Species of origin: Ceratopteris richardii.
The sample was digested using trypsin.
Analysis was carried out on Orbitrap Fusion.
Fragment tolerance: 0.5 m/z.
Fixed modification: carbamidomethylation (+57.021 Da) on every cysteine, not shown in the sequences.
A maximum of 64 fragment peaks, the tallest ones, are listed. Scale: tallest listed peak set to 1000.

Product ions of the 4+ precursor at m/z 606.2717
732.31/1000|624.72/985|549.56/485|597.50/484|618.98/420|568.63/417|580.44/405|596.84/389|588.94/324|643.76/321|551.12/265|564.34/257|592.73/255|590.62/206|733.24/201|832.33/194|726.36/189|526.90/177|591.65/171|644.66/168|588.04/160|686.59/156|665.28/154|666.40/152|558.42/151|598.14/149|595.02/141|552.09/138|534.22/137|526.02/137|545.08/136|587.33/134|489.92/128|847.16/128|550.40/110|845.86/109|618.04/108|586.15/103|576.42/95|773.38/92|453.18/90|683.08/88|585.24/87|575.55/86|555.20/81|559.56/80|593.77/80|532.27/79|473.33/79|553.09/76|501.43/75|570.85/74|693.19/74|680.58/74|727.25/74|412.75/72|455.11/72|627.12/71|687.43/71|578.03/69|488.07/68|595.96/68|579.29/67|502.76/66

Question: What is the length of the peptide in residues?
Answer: 21 residues.

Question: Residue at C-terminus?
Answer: That is arginine (R).

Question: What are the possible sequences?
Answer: NLHADAHDFDSHTNDLEDISR
Confidence: high, 99%

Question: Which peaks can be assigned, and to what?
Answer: y6 (732.31), y16³⁺ (624.72), y5 (618.98), b10²⁺ (568.63), y11²⁺ (643.76), b5 (551.12), y6 M+1 (733.24), y14²⁺ (832.33), y7 (847.16), b15²⁺ (845.86)

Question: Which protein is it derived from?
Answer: Photosystem I P700 chlorophyll a apoprotein A1 (KP509_09G047800, A0A8T2UA99), residues 48 to 68; it is shared, with other genes numbering 5.